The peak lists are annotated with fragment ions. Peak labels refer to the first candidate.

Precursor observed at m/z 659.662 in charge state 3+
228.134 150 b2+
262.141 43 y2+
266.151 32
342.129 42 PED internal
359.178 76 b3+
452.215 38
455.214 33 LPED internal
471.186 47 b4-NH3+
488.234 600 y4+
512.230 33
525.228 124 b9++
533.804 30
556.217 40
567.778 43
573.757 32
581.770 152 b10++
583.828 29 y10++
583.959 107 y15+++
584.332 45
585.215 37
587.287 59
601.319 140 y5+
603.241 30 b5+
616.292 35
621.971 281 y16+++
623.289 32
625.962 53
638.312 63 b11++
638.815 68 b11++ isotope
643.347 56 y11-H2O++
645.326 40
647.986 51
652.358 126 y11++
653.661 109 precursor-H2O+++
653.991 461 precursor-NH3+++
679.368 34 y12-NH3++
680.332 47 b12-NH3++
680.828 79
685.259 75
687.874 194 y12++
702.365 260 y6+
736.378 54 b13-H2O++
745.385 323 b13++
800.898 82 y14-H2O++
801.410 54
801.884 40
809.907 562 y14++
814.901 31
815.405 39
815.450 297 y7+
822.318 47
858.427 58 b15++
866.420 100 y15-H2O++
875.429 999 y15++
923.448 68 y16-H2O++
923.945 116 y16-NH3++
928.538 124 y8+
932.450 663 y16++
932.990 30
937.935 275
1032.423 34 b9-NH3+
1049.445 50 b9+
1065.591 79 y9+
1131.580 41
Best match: INMEDAHTHLLTLPEDK
Certainty: secure, 99%
Could also be: nothing close
Intensity explained: 84%; Backbone bonds with an ion: 13 of 16; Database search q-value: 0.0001; Protein: protein-serine/threonine phosphatase (BJG266_LOCUS3635, A0A815TGU8); Residues whose order the peaks leave open: E4-D5, P14-E15, D16-K17

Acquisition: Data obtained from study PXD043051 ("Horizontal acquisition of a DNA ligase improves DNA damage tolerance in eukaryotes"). Taxon: Adineta vaga. Conditions of this sample: material: whole animal soluble protein extract. Protein cleavage by trypsin. Recorded on timsTOF Pro.